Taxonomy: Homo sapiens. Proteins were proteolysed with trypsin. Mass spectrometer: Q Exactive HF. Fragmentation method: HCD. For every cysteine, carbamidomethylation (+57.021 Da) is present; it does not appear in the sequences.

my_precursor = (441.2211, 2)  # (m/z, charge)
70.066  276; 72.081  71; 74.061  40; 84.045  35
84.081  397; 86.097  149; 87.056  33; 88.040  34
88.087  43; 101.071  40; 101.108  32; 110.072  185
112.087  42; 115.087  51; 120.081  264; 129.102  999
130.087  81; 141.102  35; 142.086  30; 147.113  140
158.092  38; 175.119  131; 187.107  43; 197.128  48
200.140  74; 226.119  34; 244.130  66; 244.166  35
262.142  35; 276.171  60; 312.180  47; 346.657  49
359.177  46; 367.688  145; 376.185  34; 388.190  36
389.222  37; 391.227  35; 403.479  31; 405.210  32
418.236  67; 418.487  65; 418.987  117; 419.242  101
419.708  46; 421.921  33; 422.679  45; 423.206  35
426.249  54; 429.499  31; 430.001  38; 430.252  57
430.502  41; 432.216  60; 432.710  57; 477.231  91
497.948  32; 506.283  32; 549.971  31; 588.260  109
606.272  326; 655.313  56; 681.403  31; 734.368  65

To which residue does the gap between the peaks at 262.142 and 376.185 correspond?
Subtraction gives 114.043, which matches the residue mass of asparagine (N) (114.043).

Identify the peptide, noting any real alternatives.
FKETNDK
How sure: 99%

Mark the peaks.
129.102 is y1-H2O, 84.081 is Imm-K-NH3, 606.272 is y5, 120.081 is Imm-F, 367.688 is y6++, 147.113 is y1, 588.260 is y5-H2O, 477.231 is y4, 130.087 is y1-NH3, 244.130 is y2-H2O, 734.368 is y6, 432.216 is p-H2O++, 276.171 is b2, 432.710 is p-NH3++, 359.177 is y6-NH3++, 74.061 is Imm-T, 388.190 is b3-NH3, 262.142 is y2, 84.045 is Imm-E-H2O, 376.185 is y3, 88.040 is Imm-D, 87.056 is Imm-N, 405.210 is b3, 101.108 is Imm-K

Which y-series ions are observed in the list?
y1, y2, y3, y4, y5 and y6.

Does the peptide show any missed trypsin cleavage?
1 altogether: after K2.